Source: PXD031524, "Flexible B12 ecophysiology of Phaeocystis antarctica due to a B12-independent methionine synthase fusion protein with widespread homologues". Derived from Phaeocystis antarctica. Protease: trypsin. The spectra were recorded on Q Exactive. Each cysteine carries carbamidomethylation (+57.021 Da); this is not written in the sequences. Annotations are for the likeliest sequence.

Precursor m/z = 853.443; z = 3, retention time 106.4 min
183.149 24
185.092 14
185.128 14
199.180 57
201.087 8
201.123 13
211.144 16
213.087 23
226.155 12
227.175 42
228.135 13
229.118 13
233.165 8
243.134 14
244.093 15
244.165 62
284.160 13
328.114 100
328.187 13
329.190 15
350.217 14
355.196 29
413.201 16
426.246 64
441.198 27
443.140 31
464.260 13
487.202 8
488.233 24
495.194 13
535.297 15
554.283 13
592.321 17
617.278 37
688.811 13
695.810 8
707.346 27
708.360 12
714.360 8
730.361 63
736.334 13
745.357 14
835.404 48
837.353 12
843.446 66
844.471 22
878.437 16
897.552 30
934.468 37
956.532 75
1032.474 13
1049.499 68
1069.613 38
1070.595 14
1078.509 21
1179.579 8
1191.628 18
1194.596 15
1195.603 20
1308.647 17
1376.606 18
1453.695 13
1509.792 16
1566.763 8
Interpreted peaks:
244.165,y2 +PK
488.233,y4 +DE
617.278,y5 +E
730.361,y6 +I
843.446,y7 +L
956.532,y8 +L
1069.613,y9 +L
1509.792,y13
350.217,b3 +VLH
464.260,b4 +N
535.297,b5 +A
592.321,b6 +G
707.346,b7 +D
835.404,b8 +Q
934.468,b9 +V
1049.499,b10 +D
1376.606,b13 +PDD
688.811,b13++
745.357,b14++ +L
226.155,y2-H2O
355.196,y3-H2O
1032.474,b10-NH3
185.092,internal-DP-CO
199.180,internal-LL-CO
201.123,internal-DL-CO
213.087,internal-DP
227.175,internal-LL
228.135,internal-QV
229.118,internal-DL
243.134,internal-IE
244.093,internal-DQ
328.114,internal-DPD
441.198,internal-PDDL
443.140,internal-DPDD
487.202,internal-IEDE
554.283,internal-PDDLL
Likeliest peptide: VLHNAGDQVDPDDLLLLIEDEPK
Confidence: fairly confident
Calculated monoisotopic mass: 2557.2912 Da
Explained intensity: 71%
Bonds covered: 16 of 22
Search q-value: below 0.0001